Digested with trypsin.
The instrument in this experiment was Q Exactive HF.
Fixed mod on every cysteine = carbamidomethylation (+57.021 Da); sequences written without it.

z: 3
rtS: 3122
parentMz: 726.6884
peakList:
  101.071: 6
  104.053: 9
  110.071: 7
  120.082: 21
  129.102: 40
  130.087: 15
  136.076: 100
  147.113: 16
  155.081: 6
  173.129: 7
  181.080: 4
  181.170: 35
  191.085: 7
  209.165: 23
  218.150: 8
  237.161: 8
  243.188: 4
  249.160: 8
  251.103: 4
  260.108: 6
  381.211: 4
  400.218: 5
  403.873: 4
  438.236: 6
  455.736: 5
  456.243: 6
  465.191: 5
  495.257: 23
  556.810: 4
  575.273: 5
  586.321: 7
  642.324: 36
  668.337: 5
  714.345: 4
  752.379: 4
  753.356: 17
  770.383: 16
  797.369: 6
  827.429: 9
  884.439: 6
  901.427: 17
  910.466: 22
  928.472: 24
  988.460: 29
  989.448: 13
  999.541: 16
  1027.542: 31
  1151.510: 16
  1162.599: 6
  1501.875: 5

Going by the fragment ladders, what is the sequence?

Since the precursor at m/z 726.6884 has charge 3+, its neutral mass is 2177.043 Da.

The y ions, taken from the C-terminus, build up from water plus a proton (19.018):
y1 147.113: +128.095 = K
y2 218.150: +71.037 = A
y3 381.211: +163.061 = Y
y4 438.236: +57.025 = G
y5 495.257: +57.021 = G
y6 642.324: +147.067 = F
y7 770.383: +128.059 = Q
y8 901.427: +131.044 = M
y9 988.460: +87.033 = S
y10 1151.510: +163.050 = Y
Gap between the last y ion and the whole peptide (MH+): 1026.54 = an unread stretch

b ladder (N-terminus first), start = proton (1.007):
b 714.345: +713.338 = an unread stretch
b 827.429: +113.084 = L/I
b 928.472: +101.043 = T
b 1027.542: +99.070 = V

The steps fix <713.338>LTVYSMQFGGYAK, where a mass stands for residues that they leave open. L = Leu or Ile.

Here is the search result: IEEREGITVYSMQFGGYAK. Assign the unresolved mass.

IEEREG weighs 713.334, for the gap of 713.338.
The whole peptide comes to 2177.046 Da, against 2177.043 measured.

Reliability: high, 99%
Interpreted peaks: [(101.071, "immonium Q"), (104.053, "immonium M"), (120.082, "immonium F"), (129.102, "y1-18"), (130.087, "y1-17"), (136.076, "immonium Y"), (147.113, "y1"), (218.150, "y2"), (251.103, "internal-YS"), (260.108, "internal-MQ"), (381.211, "y3"), (438.236, "y4"), (455.736, "b8-18^2"), (495.257, "y5"), (642.324, "y6"), (714.345, "b6"), (752.379, "y14-18^2"), (753.356, "y7-17"), (770.383, "y7"), (827.429, "b7"), (901.427, "y8"), (910.466, "b8-18"), (928.472, "b8"), (988.460, "y9"), (1027.542, "b9"), (1151.510, "y10")]